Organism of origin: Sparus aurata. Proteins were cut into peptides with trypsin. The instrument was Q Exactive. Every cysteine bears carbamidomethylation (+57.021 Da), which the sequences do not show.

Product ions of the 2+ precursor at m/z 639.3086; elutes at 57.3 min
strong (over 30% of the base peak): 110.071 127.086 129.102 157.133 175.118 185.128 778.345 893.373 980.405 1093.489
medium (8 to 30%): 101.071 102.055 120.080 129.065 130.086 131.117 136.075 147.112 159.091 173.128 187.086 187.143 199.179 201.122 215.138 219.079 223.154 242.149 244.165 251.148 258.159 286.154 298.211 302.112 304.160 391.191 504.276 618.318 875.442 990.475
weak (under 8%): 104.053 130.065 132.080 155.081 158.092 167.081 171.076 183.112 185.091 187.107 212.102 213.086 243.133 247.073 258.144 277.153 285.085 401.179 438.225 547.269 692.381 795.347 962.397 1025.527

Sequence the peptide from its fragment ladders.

The neutral mass calculated from the precursor m/z 639.3086 and charge 2+ is 1276.603 Da.

Reading the y ions from the C-terminus, with water plus a proton (19.018) as the start:
y1 175.118: +156.100 = R
y2 304.160: +129.042 = E
y3 391.191: +87.031 = S
y4 504.276: +113.085 = L/I
y5 618.318: +114.042 = N
y6 778.345: +160.027 = C(+57.02)
y7 893.373: +115.028 = D
y8 980.405: +87.032 = S
y9 1093.489: +113.084 = L/I
Beyond the last y ion, up to the whole peptide (MH+): 184.12 = a gap (could be A + L/I, in either order)

b ions in order from the N-terminus, measured from a proton (1.007):
b2 185.128: +184.121 = a gap (could be A + L/I, in either order)
b3 298.211: +113.083 = L/I

These steps get as far as [184.121]LSDCNLSER, leaving the gaps open. Each L may be isoleucine.

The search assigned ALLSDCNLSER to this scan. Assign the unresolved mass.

- AL: calculated 184.121, observed 184.121
The whole peptide comes to 1276.608 Da, against 1276.603 measured.

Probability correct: 99%
Marked peaks:
immonium E: 102.055
a2: 157.133
y1-NH3: 158.092
int. LS-CO: 173.128
y1: 175.118
int. LS-H2O: 183.112
b2: 185.128
int. LS: 201.122
b3: 298.211
y2: 304.160
y3: 391.191
y4: 504.276
y5: 618.318
y6: 778.345
y7: 893.373
y8-H2O: 962.397
y8: 980.405
y9: 1093.489